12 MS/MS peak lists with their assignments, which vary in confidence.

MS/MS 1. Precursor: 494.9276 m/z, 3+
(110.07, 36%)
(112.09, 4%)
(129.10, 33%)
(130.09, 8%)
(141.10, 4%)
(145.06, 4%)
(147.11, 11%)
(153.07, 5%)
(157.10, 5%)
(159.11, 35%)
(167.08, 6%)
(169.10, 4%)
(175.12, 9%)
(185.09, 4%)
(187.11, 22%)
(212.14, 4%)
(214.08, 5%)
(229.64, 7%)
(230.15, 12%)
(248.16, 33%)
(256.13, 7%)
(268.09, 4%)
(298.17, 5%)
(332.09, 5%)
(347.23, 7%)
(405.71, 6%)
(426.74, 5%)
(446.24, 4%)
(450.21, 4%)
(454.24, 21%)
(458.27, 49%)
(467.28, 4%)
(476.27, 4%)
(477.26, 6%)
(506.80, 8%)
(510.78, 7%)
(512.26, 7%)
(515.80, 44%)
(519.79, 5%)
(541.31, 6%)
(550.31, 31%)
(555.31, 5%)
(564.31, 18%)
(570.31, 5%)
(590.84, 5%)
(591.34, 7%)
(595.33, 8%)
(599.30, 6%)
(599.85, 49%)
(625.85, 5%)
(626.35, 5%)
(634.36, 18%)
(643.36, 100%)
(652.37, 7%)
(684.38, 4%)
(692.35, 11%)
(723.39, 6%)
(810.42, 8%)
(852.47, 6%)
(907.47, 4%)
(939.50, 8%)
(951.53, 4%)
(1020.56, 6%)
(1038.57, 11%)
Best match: VSVS[Phospho]PGRTSGKVTK (highly likely)
Mass error: +0.4 ppm
Intensity explained: 62%
Source protein: Serine/arginine repetitive matrix protein 1 (SRRM1, Q8IYB3)
Precursor neutral mass: 1481.761 Da
Identified fragments: 112.09 (Imm-R-NH3), 129.10 (y1-H2O), 130.09 (y1-NH3), 145.06 (int(SG)), 147.11 (y1), 159.11 (a2), 169.10 (b2-H2O), 187.11 (b2), 230.15 (y2-H2O), 248.16 (y2), 347.23 (y3), 458.27 (y9-H2O++), 467.28 (y9++), 506.80 (y10-H2O++), 515.80 (y10++), 519.79 (b11-H3PO4++), 550.31 (y11-H3PO4++), 599.30 (y11++), 599.85 (y12-H3PO4++), 643.36 (y13-H3PO4++), 692.35 (y13++), 1038.57 (b11-H3PO4)

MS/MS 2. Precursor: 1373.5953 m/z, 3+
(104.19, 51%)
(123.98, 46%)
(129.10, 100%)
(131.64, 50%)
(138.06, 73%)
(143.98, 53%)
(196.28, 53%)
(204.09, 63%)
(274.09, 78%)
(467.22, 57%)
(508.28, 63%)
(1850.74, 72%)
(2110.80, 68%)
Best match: none found
Precursor neutral mass: 4117.764 Da

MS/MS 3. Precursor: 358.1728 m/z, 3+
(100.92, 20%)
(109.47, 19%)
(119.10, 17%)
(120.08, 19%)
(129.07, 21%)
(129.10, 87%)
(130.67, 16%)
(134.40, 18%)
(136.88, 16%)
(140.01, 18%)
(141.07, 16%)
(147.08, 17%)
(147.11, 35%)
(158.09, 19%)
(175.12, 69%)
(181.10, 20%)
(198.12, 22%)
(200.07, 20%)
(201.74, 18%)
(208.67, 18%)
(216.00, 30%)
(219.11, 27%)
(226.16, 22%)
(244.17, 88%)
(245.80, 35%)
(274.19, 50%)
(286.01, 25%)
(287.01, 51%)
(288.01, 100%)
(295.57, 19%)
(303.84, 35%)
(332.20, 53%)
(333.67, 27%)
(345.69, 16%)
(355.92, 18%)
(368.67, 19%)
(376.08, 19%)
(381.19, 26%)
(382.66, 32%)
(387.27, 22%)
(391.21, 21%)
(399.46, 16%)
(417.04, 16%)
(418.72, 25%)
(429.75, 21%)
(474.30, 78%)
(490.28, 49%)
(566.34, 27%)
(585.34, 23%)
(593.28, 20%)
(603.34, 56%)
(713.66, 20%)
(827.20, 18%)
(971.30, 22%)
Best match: SS[Phospho]SKESLVR (about even) or S[Phospho]SSKESLVR (less likely) or SSS[Phospho]KESLVR (less likely)
These differ only in where the modification sits.
Source protein: Golgin subfamily A member 4 (GOLGA4, Q13439)
Precursor neutral mass: 1071.497 Da
Identified fragments for the leading candidate: 158.09 (y1-NH3), 175.12 (y1), 274.19 (y2), 387.27 (y3), 474.30 (y4), 585.34 (y5-H2O), 603.34 (y5)

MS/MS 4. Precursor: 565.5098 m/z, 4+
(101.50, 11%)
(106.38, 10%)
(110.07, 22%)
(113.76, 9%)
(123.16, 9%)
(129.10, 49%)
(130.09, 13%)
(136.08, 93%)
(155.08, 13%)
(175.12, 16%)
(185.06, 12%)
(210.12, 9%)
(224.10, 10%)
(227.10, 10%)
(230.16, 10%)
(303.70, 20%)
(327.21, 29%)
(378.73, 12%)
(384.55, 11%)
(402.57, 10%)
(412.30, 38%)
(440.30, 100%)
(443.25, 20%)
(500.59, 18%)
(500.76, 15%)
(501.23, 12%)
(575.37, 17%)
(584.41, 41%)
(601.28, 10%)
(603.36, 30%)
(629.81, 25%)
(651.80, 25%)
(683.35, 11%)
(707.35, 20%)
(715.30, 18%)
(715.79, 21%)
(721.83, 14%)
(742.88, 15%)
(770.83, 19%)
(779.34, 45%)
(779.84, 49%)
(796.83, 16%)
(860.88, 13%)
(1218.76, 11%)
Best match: no confident match
Precursor neutral mass: 2258.010 Da

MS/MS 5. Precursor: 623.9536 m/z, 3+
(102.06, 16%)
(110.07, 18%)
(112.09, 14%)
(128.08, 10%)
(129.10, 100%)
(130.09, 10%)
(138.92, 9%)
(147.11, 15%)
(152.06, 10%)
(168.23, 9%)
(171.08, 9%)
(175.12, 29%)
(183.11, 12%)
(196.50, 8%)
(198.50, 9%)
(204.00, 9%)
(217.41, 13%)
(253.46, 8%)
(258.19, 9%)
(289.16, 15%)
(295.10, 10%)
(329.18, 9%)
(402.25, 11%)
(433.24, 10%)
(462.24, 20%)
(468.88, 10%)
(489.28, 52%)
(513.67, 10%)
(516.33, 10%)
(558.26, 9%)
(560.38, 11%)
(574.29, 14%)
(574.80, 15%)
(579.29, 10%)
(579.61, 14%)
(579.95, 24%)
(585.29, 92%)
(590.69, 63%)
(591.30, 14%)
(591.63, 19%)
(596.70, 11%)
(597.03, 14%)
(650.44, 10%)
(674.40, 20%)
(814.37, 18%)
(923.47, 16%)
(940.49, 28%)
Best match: not identified
Precursor neutral mass: 1868.839 Da

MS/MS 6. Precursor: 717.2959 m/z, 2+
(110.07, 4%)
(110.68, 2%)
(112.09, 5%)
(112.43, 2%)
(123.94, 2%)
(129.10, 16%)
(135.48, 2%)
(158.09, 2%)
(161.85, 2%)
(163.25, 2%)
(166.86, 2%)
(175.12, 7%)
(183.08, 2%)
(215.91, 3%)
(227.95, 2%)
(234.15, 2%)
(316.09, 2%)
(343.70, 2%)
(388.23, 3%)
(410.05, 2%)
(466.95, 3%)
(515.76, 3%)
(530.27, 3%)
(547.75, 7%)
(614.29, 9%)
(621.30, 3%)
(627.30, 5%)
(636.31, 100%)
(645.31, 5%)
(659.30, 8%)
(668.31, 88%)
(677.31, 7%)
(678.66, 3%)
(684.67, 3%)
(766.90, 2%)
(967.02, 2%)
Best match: not identified
Precursor neutral mass: 1432.577 Da

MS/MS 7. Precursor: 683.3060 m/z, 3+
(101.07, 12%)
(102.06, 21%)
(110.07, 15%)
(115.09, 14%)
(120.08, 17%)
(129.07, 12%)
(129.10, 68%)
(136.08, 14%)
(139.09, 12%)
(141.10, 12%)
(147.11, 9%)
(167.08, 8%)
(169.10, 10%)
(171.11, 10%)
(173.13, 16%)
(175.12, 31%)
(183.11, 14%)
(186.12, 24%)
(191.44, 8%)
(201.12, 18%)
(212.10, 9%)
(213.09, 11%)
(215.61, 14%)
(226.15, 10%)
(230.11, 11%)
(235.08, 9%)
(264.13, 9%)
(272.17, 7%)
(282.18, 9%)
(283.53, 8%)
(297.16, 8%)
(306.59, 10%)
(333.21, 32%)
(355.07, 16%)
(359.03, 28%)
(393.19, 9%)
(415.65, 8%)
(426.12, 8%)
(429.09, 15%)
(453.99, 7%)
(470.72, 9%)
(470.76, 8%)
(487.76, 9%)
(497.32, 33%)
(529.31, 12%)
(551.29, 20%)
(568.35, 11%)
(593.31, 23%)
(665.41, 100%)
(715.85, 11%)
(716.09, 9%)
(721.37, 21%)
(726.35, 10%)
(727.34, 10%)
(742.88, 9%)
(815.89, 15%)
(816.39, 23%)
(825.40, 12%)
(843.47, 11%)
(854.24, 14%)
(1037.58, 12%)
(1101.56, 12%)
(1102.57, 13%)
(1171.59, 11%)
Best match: not identified
Precursor neutral mass: 2046.896 Da

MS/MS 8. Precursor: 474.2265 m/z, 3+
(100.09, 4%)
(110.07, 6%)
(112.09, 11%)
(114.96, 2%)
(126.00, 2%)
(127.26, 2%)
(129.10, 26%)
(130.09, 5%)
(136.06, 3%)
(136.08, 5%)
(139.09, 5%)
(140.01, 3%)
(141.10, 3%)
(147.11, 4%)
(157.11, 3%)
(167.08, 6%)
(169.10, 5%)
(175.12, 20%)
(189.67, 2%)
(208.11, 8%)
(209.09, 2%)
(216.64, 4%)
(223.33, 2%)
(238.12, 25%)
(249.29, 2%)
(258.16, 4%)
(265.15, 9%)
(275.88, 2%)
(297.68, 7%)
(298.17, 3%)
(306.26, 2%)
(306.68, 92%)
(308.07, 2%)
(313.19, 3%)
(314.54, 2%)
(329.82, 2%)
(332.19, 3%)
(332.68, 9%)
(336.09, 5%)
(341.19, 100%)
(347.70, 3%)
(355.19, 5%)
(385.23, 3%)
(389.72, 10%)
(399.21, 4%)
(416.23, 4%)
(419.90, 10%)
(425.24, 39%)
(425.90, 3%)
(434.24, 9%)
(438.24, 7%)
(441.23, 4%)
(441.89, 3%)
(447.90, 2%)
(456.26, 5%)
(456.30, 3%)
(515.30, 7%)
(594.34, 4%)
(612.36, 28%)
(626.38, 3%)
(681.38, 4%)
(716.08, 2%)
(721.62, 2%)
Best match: no confident match
Precursor neutral mass: 1419.658 Da

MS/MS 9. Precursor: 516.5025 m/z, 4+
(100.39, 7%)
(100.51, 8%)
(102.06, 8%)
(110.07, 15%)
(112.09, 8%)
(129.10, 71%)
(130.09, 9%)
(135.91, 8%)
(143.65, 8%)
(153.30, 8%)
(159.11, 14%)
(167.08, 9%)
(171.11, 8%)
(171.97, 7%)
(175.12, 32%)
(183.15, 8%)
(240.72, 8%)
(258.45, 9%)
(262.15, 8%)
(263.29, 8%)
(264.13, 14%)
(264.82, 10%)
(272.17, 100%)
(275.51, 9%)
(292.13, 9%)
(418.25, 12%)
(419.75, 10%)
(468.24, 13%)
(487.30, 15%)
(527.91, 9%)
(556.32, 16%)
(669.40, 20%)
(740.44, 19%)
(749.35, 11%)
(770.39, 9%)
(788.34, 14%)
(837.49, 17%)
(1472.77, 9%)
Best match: unknown
Precursor neutral mass: 2061.981 Da

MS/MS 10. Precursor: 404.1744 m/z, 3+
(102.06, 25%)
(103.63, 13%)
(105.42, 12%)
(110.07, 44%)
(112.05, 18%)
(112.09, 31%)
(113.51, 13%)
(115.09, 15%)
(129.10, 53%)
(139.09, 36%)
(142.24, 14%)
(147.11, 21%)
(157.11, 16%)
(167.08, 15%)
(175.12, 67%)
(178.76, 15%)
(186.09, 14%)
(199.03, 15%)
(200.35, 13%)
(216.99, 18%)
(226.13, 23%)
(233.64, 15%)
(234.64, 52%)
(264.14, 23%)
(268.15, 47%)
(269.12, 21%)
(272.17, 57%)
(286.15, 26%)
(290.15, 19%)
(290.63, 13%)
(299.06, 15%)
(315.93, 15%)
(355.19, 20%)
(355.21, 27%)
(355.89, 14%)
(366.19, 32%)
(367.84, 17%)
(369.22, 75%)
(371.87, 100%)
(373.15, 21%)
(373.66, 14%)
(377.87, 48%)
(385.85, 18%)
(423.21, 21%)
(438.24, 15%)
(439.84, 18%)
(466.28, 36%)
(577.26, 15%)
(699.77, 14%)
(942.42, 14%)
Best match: no peptide assigned
Precursor neutral mass: 1209.501 Da

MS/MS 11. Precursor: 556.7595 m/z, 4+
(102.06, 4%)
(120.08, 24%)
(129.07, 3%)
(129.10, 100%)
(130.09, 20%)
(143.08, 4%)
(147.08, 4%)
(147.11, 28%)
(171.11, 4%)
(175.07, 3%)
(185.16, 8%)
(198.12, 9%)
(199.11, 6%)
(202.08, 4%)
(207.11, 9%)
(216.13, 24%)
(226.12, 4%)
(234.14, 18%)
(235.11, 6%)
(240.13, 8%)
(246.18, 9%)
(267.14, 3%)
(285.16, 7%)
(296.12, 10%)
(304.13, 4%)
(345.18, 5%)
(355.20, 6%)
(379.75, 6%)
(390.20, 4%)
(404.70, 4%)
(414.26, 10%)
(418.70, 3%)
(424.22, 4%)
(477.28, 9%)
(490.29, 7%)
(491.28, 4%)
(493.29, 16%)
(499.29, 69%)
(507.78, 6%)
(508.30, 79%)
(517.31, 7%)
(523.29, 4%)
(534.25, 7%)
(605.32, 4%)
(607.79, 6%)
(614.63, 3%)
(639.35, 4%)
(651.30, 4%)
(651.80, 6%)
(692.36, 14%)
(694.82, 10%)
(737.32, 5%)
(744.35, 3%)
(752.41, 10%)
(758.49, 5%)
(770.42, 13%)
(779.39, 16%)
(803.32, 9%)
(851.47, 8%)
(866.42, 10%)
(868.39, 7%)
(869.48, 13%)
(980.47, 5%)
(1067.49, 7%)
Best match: SKS[Phospho]PEKVSSFSNSSSNKESK (highly likely) or S[Phospho]KSPEKVSSFSNSSSNKESK (less likely)
These differ only in where the modification sits.
Mass error: +1.5 ppm
Intensity explained: 50%
Source protein: Zinc finger protein 318 (ZNF318, Q5VUA4)
Precursor neutral mass: 2223.009 Da
Identified fragments for the leading candidate: 102.06 (Imm-E), 120.08 (Imm-F), 129.10 (y1-H2O), 130.09 (y1-NH3), 143.08 (b3-H3PO4++), 147.11 (y1), 198.12 (b2-H2O), 199.11 (b2-NH3), 216.13 (b2), 234.14 (y2), 285.16 (b3-H3PO4), 345.18 (y3-H2O), 355.20 (int(PEK)), 390.20 (y7++), 418.70 (b7++), 491.28 (y4), 534.25 (y10++), 605.32 (y5), 607.79 (y11++), 614.63 (y17+++), 639.35 (b6-H3PO4), 651.30 (y12++), 651.80 (y12++ 13C), 692.36 (y6), 694.82 (y13++), 737.32 (b6), 744.35 (y14++), 779.39 (y7), 866.42 (y8), 980.47 (y9), 1067.49 (y10)

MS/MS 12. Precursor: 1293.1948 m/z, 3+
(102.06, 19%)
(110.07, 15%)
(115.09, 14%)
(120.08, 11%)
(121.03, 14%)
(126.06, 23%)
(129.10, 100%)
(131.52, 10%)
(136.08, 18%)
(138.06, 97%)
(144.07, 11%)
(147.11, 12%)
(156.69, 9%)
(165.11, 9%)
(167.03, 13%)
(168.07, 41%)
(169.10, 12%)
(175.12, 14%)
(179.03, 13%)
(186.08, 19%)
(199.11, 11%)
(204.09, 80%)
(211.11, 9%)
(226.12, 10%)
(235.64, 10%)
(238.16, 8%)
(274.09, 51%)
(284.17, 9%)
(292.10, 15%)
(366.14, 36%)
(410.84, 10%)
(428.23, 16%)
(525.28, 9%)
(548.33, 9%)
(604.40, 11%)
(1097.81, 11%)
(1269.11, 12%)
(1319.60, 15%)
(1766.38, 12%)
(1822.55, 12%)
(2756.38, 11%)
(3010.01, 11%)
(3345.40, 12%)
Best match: no peptide assigned
Precursor neutral mass: 3876.563 Da

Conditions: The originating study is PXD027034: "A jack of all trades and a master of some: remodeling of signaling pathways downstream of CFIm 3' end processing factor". The sample was prepared from Homo sapiens. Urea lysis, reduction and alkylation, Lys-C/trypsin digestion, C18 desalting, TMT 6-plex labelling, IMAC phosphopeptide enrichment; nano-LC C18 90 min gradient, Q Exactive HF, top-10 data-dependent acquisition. The spectra were recorded on Q Exactive HF.